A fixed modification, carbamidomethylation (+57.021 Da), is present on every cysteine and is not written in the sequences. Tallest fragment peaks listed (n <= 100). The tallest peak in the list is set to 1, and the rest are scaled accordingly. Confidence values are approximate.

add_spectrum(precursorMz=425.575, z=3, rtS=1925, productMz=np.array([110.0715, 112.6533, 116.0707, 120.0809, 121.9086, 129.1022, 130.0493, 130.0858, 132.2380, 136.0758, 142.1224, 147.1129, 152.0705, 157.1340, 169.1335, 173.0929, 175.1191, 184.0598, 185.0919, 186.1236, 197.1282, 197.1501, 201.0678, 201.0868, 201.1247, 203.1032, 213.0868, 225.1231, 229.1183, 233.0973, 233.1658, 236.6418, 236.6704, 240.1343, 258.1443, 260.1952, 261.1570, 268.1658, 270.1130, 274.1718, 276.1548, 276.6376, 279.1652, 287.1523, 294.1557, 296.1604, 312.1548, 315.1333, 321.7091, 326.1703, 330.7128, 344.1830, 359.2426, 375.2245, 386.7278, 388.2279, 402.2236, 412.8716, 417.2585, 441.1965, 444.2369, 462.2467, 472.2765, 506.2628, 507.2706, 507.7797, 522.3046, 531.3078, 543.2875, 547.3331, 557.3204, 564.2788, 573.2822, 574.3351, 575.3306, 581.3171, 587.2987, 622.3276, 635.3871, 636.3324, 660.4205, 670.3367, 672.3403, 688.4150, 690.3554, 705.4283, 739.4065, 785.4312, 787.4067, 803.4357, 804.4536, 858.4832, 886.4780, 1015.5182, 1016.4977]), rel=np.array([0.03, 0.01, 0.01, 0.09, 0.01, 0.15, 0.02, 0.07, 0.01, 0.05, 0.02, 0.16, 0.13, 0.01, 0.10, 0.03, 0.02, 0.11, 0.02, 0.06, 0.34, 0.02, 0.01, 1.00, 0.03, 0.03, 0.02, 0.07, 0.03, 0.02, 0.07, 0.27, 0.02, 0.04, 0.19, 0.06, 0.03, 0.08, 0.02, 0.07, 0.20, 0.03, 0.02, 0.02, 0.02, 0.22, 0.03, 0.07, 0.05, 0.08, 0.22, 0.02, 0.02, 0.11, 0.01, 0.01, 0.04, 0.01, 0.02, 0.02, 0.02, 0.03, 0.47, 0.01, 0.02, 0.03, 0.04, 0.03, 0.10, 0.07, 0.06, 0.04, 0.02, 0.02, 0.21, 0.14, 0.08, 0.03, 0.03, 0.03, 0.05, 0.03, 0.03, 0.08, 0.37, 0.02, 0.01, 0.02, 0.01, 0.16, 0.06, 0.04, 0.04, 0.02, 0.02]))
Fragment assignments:
472.2765	y4
236.6418	y4 2+
575.3306	b5
276.1548	y2
258.1443	y2-H2O
803.4357	b7
147.1129	y1
129.1022	y1-H2O
581.3171	y10 2+
375.2245	y3
120.0809	F immonium
326.1703	internal-LDP
587.2987	y5
688.4150	b6
130.0858	y1-NH3
233.1658	a2
547.3331	a5
557.3204	b5-H2O
660.4205	a6
402.2236	b7 2+
462.2467	internal-FRGT
312.1548	internal-DPV
507.7797	y9 2+
261.1570	b2
279.1652	b5-H2O 2+
441.1965	internal-DPVE
785.4312	b7-H2O
294.1557	y5 2+
417.2585	b3
Best match: LFRGTLDPVEK [0.99]
Explained intensity: 41%
Bonds covered: 9 of 10
Termini: one end was not made by the enzyme
Stretches of unproven order: G4-T5

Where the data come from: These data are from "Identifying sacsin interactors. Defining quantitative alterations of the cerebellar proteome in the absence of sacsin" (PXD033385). Organisms in this study: Homo sapiens and Mus musculus. The sample: strain: C57BL/6; material: cerebellum; genotype: Sacs knockout; extract: whole tissue lysate (8 M urea); method: Orbitrap Exploris 480. The protein sample was treated with trypsin for digestion. These are HCD spectra.